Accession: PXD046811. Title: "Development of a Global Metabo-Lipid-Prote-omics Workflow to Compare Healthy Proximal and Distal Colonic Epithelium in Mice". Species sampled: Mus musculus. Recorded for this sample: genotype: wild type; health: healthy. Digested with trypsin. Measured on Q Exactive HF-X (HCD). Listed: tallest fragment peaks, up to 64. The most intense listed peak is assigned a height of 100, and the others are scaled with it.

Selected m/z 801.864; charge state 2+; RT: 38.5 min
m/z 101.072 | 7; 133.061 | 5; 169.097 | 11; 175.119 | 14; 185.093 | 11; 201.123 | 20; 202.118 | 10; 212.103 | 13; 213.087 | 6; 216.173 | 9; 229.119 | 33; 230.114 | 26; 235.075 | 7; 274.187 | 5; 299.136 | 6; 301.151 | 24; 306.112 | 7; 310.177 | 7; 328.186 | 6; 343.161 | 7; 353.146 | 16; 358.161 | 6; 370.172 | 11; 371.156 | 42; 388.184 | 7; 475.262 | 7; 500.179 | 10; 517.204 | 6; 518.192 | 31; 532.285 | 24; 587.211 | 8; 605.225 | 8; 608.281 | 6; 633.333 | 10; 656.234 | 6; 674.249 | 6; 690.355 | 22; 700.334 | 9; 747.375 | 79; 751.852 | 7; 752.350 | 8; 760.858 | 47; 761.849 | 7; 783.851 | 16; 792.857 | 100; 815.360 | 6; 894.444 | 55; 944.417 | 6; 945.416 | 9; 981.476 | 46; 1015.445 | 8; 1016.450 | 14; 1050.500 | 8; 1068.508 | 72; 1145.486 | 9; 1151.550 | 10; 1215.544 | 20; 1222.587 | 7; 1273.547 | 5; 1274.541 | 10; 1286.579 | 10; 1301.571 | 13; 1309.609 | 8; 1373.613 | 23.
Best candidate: QTSAM(ox)SSFGGTGGGSVR
Confidence in the match: secure, 99%
Not ruled out: none
Mods: oxidation on M5
Formula: C63H103N21O26S
Monoisotopic mass: 1601.7104 Da
Intensity explained: 69%
Bond coverage: 13 of 16
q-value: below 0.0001
Protein's organism: Mus musculus
Order taken from the database: Q1-T2, G13-S15
Identified fragments: 175.119 -> y1, 274.187 -> y2, 475.262 -> y5, 532.285 -> y6, 633.333 -> y7, 690.355 -> y8, 747.375 -> y9, 894.444 -> y10, 981.476 -> y11, 1068.508 -> y12, 1215.544 -> y13, 608.281 -> y13++, 1286.579 -> y14, 1373.613 -> y15, 230.114 -> b2, 388.184 -> b4, 1050.500 -> y12-H2O, 1151.550 -> y13-CH4SO, 1222.587 -> y14-CH4SO, 1309.609 -> y15-CH4SO, 212.103 -> b2-H2O, 213.087 -> b2-NH3, 299.136 -> b3-H2O, 370.172 -> b4-H2O, 371.156 -> b4-NH3, 517.204 -> b5-H2O, 518.192 -> b5-NH3, 605.225 -> b6-NH3, 101.072 -> a1, 202.118 -> a2, 792.857 -> prec-H2O++, 235.075 -> internal M(ox)S, 301.151 -> internal GGSV, 306.112 -> internal SAM(ox)